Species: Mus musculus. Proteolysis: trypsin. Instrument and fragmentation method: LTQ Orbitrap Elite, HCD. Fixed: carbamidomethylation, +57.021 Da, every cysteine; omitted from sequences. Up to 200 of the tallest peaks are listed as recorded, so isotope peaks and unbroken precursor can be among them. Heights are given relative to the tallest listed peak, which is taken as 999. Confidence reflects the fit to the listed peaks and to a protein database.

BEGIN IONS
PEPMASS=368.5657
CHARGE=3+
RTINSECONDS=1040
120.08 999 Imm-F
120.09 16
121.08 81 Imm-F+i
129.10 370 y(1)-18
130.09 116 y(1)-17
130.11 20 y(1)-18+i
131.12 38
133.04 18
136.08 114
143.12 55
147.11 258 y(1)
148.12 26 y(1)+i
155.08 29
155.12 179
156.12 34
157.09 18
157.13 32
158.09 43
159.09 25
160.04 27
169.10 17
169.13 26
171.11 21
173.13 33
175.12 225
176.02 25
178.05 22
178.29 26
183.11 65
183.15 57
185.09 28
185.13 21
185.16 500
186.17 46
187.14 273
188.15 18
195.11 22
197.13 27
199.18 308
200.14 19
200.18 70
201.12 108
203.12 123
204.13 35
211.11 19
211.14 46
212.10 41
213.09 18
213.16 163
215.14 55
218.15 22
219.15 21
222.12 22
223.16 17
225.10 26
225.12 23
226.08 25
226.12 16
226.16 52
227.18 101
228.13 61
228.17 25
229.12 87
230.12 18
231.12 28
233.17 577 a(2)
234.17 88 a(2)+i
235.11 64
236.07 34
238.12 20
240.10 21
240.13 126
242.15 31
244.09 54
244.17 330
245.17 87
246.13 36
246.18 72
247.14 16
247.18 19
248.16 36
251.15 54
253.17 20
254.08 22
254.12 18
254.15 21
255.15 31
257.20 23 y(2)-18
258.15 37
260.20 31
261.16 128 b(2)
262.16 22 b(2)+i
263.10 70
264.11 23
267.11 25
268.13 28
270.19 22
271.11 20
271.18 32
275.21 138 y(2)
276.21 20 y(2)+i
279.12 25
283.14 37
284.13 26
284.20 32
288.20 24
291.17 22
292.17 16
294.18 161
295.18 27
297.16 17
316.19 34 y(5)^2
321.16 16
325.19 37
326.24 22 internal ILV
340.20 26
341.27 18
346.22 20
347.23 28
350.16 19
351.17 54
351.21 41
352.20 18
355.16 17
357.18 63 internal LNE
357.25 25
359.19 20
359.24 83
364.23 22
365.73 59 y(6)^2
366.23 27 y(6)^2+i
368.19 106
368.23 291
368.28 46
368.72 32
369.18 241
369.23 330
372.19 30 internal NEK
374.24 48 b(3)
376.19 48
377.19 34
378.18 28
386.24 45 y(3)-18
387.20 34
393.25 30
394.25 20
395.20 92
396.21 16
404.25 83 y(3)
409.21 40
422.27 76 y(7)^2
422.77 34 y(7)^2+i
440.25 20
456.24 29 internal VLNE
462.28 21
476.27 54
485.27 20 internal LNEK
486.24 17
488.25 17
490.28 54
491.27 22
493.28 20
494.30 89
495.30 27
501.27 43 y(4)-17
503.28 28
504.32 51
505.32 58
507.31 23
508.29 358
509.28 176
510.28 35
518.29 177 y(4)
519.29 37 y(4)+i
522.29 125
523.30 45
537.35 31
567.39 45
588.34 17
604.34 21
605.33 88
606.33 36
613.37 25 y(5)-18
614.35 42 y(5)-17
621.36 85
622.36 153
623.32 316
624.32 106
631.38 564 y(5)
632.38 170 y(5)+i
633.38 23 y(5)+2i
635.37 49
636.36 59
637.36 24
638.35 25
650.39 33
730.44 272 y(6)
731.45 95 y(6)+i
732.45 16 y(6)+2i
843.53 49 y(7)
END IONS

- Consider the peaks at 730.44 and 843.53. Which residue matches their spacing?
  They sit 113.09 apart, and that matches leucine or isoleucine (L/I) (residue mass 113.08).

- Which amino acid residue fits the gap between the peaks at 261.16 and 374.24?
  The spacing comes out at 113.08. That corresponds to leucine or isoleucine (L/I), residue mass 113.08.

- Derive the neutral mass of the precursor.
  1102.675 Da. Working: subtract the proton mass 1.00728 from the m/z, then multiply by 3.

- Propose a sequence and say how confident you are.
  {"FILVLNEKK": "very strong, 99%"}

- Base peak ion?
  m/z 120.08 corresponds to Imm-F, i.e. the immonium ion of phenylalanine.

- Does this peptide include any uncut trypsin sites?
  1: after K8.

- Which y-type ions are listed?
  y1, y2, y3, y4, y5, y6 and y7.

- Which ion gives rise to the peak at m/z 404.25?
  Assignment for m/z 404.25: y(3), i.e. the last 3 residues (EKK), charge 1+.